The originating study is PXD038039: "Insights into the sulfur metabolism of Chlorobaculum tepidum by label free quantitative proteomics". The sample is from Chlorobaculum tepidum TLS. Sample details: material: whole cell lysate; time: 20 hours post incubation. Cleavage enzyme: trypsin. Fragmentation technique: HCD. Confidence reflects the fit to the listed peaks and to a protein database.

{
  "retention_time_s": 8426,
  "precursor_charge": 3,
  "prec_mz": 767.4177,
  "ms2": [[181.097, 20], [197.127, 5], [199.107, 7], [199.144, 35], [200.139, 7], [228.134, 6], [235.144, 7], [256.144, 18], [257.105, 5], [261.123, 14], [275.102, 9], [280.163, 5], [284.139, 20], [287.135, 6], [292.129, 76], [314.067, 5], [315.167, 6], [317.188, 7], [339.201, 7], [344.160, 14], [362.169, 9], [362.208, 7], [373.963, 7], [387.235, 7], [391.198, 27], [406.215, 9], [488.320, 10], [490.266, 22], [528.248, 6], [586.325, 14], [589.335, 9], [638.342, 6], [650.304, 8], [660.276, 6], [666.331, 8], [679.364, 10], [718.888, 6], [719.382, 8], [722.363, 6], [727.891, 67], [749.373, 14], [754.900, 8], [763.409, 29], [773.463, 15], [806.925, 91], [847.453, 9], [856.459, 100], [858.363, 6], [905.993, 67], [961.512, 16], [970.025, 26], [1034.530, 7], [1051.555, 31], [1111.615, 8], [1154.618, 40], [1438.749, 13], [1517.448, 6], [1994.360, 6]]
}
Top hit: VVYQVVSAPWPVSDREIISR, 0.99
Modified residues: none; Formula: C105H166N28O30; Calculated monoisotopic mass: 2299.2325 Da; Bond coverage: 11 of 19; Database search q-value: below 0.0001; Organism: Chlorobaculum tepidum; Precursor neutral mass: 2299.231 Da; Order taken from the database: P11-D14, R15-E16, I17-R20
Marked peaks: internal PV = 197.127, b2 = 199.144, internal QV-CO = 200.139, internal QV = 228.134, internal PW-CO = 256.144, internal PW = 284.139, internal YQ = 292.129, b3 = 362.208, y6²⁺ = 387.235, internal VYQ = 391.198, y4 = 488.320, b4 = 490.266, y10²⁺ = 586.325, b5 = 589.335, y11²⁺ = 679.364, y12-H2O²⁺ = 718.888, y12-NH3²⁺ = 719.382, y12²⁺ = 727.891, y13-NH3²⁺ = 754.900, y13²⁺ = 763.409, y6 = 773.463, y14²⁺ = 806.925, y15-H2O²⁺ = 847.453, y15²⁺ = 856.459, y16²⁺ = 905.993, y17-NH3²⁺ = 961.512, y17²⁺ = 970.025, y18²⁺ = 1051.555, y10-NH3 = 1154.618